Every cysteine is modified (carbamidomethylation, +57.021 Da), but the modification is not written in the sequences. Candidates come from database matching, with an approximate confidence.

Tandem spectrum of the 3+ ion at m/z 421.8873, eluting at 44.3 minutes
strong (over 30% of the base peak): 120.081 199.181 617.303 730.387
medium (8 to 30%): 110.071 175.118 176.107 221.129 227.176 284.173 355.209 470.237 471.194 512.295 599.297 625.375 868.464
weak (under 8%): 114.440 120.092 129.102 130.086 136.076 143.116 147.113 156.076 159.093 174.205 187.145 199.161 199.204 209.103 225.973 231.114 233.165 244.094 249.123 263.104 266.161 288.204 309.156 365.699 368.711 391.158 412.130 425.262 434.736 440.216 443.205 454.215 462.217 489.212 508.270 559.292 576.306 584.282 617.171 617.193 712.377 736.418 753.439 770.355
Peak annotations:
y1 175.12
y2 288.20
y3 425.26
y4 512.30
y5 625.38
y6 753.44
y7 868.46
y7^2 434.74
y8^2 508.27
b2 249.12
y6-NH3 736.42
y6-NH3^2 368.71
b2-H2O 231.11
a2 221.13
imm(H) 110.07
imm(F) 120.08
Best match: FTFDQLSHLR, very strong, 99%
Mods: none
Chemical formula: C58H86N16O16
Matched intensity: 32%
Cleavages seen: 8 of 9
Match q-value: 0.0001
Observed mass: 1262.640 Da

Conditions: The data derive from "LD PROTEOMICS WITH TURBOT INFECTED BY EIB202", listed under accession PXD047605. Sample: Scophthalmus maximus. Recorded for this sample: material: liver lipid droplets; time: 48 hours post-injection; treatment: PBS injection (control). Cleavage enzyme: trypsin. Instrument and fragmentation method: Q Exactive HF, HCD.